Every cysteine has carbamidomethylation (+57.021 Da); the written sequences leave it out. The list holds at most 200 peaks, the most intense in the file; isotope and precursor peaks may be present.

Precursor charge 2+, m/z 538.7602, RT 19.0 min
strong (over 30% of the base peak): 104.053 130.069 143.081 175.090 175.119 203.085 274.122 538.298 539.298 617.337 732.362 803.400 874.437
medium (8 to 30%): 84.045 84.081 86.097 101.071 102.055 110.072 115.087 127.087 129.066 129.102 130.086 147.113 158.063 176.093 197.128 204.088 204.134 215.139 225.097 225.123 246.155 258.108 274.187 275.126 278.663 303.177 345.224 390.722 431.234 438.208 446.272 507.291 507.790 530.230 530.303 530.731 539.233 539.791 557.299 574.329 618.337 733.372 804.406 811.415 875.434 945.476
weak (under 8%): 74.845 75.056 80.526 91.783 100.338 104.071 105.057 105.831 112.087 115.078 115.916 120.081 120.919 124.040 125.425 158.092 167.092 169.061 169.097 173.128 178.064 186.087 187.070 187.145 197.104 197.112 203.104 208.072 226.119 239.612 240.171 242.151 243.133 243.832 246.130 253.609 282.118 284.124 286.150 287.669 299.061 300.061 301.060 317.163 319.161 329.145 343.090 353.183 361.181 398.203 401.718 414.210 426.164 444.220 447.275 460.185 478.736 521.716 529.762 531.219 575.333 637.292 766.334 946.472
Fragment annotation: y1 at 175.119 | y2 at 303.177 | y3 at 431.234 | y4 at 530.303 | y5 at 617.337 | y6 at 732.362 | y7 at 803.400 | y8 at 874.437 | y9 at 945.476 | b2 at 203.085 | b3 at 274.122 | b5 at 460.185 | y1-NH3 at 158.092 | y2-NH3 at 286.150 | y3-NH3 at 414.210 | a2 at 175.090 | a3 at 246.130 | internal AA-CO at 115.087 | internal AA at 143.081 | internal AD at 187.070 | internal AAD at 258.108 | internal AAAD at 329.145 | imm(Q-NH3) at 84.045 | imm(Q) at 101.071 | imm(M) at 104.053 | imm(R-NH3) at 112.087 | imm(M) 13C at 105.057 | a2 13C at 176.093 | b2 13C at 204.088 | b3 13C at 275.126 | y5 13C at 618.337 | y6 13C at 733.372 | y7 13C at 804.406 | y8 13C at 875.434 | y9 13C at 946.472
Ranking:
1) MAAADSVQQR 99%
Formula: C42H73N15O16S; Error: -2.0 ppm; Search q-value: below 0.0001; Observed mass: 1075.506 Da

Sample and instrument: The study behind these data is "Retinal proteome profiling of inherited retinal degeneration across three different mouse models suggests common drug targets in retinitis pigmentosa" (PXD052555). The analysed material came from Mus musculus. Recorded for this sample: material: retina; genotype: wild type; health: healthy; time: postnatal day 38; setting: dark rearing to postnatal day 28, then cyclic light rearing for 9 days; sex: female. The peptides result from digestion with trypsin. Acquisition: HCD on Q Exactive.